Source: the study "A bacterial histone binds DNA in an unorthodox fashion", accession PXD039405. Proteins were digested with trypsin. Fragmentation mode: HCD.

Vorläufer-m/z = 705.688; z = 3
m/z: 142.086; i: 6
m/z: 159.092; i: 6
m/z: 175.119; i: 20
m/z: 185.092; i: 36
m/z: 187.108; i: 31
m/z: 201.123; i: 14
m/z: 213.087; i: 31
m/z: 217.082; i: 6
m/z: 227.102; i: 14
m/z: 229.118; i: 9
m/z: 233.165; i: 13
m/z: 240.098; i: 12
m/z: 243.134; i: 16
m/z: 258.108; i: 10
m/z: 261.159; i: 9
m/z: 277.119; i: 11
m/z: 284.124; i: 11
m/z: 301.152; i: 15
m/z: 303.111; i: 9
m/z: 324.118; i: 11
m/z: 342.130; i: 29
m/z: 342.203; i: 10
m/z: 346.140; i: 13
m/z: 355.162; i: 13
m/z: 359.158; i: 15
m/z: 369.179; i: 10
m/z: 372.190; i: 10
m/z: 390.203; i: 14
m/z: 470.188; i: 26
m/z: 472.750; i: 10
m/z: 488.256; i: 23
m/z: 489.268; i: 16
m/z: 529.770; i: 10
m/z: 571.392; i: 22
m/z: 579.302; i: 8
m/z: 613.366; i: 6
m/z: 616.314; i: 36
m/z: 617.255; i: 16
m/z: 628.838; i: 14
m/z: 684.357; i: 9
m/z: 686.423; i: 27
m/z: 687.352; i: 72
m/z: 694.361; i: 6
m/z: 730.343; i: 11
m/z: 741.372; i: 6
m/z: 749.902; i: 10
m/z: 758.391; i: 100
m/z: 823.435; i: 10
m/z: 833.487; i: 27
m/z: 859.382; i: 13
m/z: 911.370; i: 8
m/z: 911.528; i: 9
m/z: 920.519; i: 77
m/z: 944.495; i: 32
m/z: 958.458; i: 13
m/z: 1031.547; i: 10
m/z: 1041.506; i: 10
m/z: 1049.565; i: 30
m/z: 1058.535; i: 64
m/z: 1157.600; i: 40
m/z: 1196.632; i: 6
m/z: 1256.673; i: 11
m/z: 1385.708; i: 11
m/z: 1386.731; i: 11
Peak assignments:
175.119 y1
488.256 y4
616.314 y5
687.352 y6
758.391 y7
944.495 y8
472.750 y8 2+
1058.535 y9
529.770 y9 2+
1157.600 y10
579.302 y10 2+
1256.673 y11
628.838 y11 2+
1385.708 y12
749.902 y13 2+
823.435 y14 2+
213.087 b2
342.130 b3
470.188 b4
617.255 b5
730.343 b6
859.382 b7
958.458 b8
1041.506 y9-NH3
684.357 y12-H2O 2+
324.118 b3-H2O
185.092 a2
201.123 internal EV-CO
227.102 internal PE
229.118 internal EV
233.165 internal FI-CO
240.098 internal EQ-H2O
243.134 internal IE
258.108 internal EQ
261.159 internal FI
301.152 internal NK[Carboxymethyl]
342.203 internal IEV
355.162 internal PEQ
372.190 internal NK[Carboxymethyl]A
390.203 internal FIE
489.268 internal FIEV
Possible identities: {"DPEQFIEVVNK[Carboxymethyl]AAQNAQR": "75%"}
Measured neutral mass: 2114.042 Da